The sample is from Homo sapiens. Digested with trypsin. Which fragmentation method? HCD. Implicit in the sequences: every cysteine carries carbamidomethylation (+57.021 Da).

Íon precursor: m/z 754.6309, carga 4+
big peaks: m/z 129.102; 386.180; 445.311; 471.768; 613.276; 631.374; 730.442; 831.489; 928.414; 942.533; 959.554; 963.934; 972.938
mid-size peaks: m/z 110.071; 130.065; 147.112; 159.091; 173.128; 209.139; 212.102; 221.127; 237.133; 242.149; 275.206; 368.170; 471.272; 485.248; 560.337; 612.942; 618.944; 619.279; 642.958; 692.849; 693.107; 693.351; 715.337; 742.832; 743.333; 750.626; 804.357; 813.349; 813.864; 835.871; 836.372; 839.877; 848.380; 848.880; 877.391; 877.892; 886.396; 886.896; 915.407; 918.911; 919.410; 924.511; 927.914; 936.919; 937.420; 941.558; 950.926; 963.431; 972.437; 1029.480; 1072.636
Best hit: TFHVETPEEREEWTTAIQTVADGLKK (confidence 0.99)
Chemical formula: C133H207N35O45
Calculated mass: 3014.4985 Da
Precursor mass error: -1.3 ppm
Bonds covered: 16 of 25
Source protein: RAC-alpha serine/threonine-protein kinase (AKT1, P31749)
Position in protein: 87-112
Peak identities:
y8: 831.489
y6: 631.374
b3: 386.180
b16²⁺+i: 972.938
b15-H2O²⁺+i: 928.414
y7: 730.442
y4: 445.311
y9: 959.554
y1-H2O: 129.102
y9-NH3²⁺: 471.768
b15-H2O²⁺: 927.914
b16-H2O²⁺: 963.431
b15²⁺+i: 937.420
b4: 485.248
b16²⁺: 972.437
H immonium: 110.071
b13²⁺+i: 836.372
y5: 560.337
b12²⁺+i: 743.333
b14²⁺+i: 886.896
a2: 221.127
b14-H2O²⁺+i: 877.892
b6: 715.337
y2: 275.206
y9-H2O²⁺: 471.272
internal-HV: 237.133
b12²⁺: 742.832
internal-IQ: 242.149
b15²⁺: 936.919
y1: 147.112
b13²⁺: 835.871
W immonium: 159.091
b14²⁺: 886.396
b14-H2O²⁺: 877.391
internal-HV-CO: 209.139
b3-H2O: 368.170
y10: 1072.636